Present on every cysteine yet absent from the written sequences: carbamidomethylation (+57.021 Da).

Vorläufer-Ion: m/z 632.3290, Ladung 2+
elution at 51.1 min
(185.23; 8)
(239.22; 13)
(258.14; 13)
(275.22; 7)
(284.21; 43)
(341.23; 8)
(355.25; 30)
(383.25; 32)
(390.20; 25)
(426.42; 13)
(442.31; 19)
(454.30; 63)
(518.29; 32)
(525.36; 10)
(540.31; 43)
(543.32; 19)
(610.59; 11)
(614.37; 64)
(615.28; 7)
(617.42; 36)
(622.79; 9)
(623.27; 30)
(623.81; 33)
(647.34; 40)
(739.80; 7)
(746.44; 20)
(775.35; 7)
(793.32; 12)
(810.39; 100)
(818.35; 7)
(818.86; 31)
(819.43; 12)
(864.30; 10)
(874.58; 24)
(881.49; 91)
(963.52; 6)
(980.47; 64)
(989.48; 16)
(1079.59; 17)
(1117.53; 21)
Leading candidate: ALVVAYEQDQK 0.99
PTMs: none; Monoisotopic mass: 1262.6507 Da; Cleavages seen: 9 of 10; Protein match: Uncharacterized protein (AB1Y20_000244, A0AB34K4V7); Protein positions: 184-194; Measured neutral mass: 1262.643 Da
Marked peaks: 275.22 [y2]; 390.20 [y3]; 518.29 [y4]; 647.34 [y5]; 810.39 [y6]; 881.49 [y7]; 980.47 [y8]; 1079.59 [y9]; 540.31 [y9^2]; 185.23 [b2]; 284.21 [b3]; 383.25 [b4]; 454.30 [b5]; 617.42 [b6]; 746.44 [b7]; 874.58 [b8]; 989.48 [b9]; 1117.53 [b10]; 258.14 [y2-NH3]; 793.32 [y6-NH3]; 864.30 [y7-NH3]; 963.52 [y8-NH3]; 355.25 [a4]; 623.81 [p-H2O^2]

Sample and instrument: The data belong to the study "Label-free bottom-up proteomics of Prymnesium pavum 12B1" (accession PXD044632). The sample originates from Prymnesium parvum. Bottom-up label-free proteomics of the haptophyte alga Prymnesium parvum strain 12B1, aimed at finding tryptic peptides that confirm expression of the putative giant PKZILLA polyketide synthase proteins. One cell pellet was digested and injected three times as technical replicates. The sample: strain: 12B1; material: lyophilized cell pellet; extract: tryptic peptides (urea/SDS lysate). The proteins underwent trypsin digestion. The measurements used Orbitrap Fusion as the mass spectrometer and CID for fragmentation. Expect fragment mass errors of up to 0.5 m/z.